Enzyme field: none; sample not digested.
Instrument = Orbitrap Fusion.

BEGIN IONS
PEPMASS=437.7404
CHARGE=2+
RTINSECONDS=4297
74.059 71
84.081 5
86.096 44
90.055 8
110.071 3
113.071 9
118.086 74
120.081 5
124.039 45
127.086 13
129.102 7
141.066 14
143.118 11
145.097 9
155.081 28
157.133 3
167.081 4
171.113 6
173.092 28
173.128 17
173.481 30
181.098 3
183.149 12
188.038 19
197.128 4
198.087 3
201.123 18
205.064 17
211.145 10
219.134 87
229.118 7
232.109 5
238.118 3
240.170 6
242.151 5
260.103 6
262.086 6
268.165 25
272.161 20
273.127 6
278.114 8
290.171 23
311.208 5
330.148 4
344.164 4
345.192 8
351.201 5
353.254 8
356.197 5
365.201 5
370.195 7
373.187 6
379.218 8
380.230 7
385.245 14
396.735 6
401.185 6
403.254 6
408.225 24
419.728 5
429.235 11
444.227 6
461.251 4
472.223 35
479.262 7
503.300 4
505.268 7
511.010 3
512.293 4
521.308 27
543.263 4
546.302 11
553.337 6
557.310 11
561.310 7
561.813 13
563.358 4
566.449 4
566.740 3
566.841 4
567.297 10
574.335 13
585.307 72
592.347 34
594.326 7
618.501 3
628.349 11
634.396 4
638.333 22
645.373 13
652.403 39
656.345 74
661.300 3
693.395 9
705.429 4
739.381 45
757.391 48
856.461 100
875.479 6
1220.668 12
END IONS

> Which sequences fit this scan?
GM[Oxidation]GPLLATV
Certainty: very strong, 99%

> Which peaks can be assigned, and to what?
immonium L/I (86.096), y1 (118.086), internal-GP-CO (127.086), b2-CH4SO (141.066), internal-AT-CO (145.097), internal-GP (155.081), internal-AT (173.092), internal-PL-CO (183.149), b3-CH4SO (198.087), y2-H2O (201.123), b2 (205.064), internal-PL (211.145), y2 (219.134), b3 (262.086), internal-GPL (268.165), y3-H2O (272.161), y3 (290.171), y4-H2O (385.245), y4 (403.254), b5-CH4SO (408.225), a5 (444.227), b5 (472.223), b6-CH4SO (521.308), a6 (557.310), b6-H2O (567.297), b6 (585.307), b7-CH4SO (592.347), a7 (628.349), b7-H2O (638.333), y7-H2O (652.403), b7 (656.345), b8-CH4SO (693.395), b8-H2O (739.381), b8 (757.391)